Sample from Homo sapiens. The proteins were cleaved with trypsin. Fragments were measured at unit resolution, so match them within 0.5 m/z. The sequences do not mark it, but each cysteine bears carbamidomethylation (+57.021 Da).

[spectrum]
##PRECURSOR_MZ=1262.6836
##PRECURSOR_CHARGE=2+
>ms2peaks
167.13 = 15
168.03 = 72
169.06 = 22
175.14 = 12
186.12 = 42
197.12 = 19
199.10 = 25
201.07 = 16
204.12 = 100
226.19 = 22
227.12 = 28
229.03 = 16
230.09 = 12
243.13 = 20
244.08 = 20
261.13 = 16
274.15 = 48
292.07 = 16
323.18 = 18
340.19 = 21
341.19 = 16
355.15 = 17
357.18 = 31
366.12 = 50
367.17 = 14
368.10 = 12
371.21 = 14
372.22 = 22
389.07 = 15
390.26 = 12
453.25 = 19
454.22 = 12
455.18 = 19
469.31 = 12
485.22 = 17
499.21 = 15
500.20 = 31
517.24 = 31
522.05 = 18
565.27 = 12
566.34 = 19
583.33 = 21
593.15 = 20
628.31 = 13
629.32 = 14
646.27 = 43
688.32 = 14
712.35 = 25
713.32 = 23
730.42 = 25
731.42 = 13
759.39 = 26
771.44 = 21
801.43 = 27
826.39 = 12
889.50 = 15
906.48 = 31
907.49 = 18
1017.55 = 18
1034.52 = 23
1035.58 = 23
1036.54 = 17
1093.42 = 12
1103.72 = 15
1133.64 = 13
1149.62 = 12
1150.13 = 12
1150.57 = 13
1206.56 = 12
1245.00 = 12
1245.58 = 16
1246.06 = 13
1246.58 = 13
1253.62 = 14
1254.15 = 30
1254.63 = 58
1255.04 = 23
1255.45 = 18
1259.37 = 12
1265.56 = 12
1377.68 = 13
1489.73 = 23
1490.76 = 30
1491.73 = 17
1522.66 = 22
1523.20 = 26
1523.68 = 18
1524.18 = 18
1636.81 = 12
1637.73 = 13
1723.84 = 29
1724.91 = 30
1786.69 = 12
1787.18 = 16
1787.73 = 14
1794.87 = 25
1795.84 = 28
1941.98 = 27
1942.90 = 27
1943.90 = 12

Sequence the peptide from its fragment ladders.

Neutral mass 2523.353 Da (precursor m/z 1262.6836, 2+).

y fragments, read from the C-terminus, starting with one water and one proton (19.018):
y2 261.13: +242.11 = a gap (could be E + L/I, or K/Q + N, in either order)
y3 389.07: +127.94 = K/Q
y4 517.24: +128.17 = K/Q
y5 646.27: +129.03 = E
y6 759.39: +113.12 = L/I
y7 906.48: +147.09 = F
y8 1034.52: +128.04 = K/Q
y9 1133.64: +99.12 = V
y 1489.73: +356.09 = unidentified residues
y 1636.81: +147.08 = F
y 1723.84: +87.03 = S
y 1794.87: +71.03 = A
y 1941.98: +147.11 = F
Delta mass, final y ion to intact peptide (MH+): 582.38 = unidentified residues

b series, N-terminal residue first, counted from a proton (1.007):
b2 227.12: +226.11 = a gap (could be E + P, or L/I + L/I, in either order)
b3 341.19: +114.07 = N
b4 455.18: +113.99 = N
b5 583.33: +128.15 = K/Q
b6 730.42: +147.09 = F
b7 801.43: +71.01 = A
b 1490.76: +689.33 = unidentified residues

Putting the steps together: <226.11>NN(K/Q)FASF<356.09>V(K/Q)FLE(K/Q)(K/Q)<242.11>. This is not a full sequence. I and L are not distinguished.

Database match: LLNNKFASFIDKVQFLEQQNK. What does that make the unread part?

LL weighs 226.168, for the gap of 226.11.
IDK weighs 356.206, for the gap of 356.09.
NK weighs 242.138, for the gap of 242.11.
The whole peptide comes to 2523.349 Da, against 2523.353 measured.

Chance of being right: 0.99
Interpreted peaks: {"a2+": 199.10, "b2+": 227.12, "y2-H2O+": 243.13, "y2+": 261.13, "b3-H2O+": 323.18, "b3+": 341.19, "y3-H2O+": 371.21, "y3+": 389.07, "b4+": 455.18, "y4-H2O+": 499.21, "y4-NH3+": 500.20, "y4+": 517.24, "b5-H2O+": 565.27, "b5-NH3+": 566.34, "b5+": 583.33, "y5-H2O+": 628.31, "y5+": 646.27, "b6-H2O+": 712.35, "b6+": 730.42, "b6+ iso1": 731.42, "y6+": 759.39, "b7+": 801.43, "y7+": 906.48, "y7+ iso1": 907.49, "b9-H2O+": 1017.55, "y8+": 1034.52, "y9+": 1133.64, "y19++": 1149.62, "b11-H2O+": 1245.58, "prec-H2O++": 1253.62, "prec-NH3++": 1254.63, "y12+": 1489.73, "b13+": 1490.76, "b13+ iso1": 1491.73, "y13+": 1636.81, "y13+ iso1": 1637.73, "y14+": 1723.84, "y14+ iso1": 1724.91, "y15+": 1794.87, "y15+ iso1": 1795.84, "y16+": 1941.98, "y16+ iso1": 1942.90}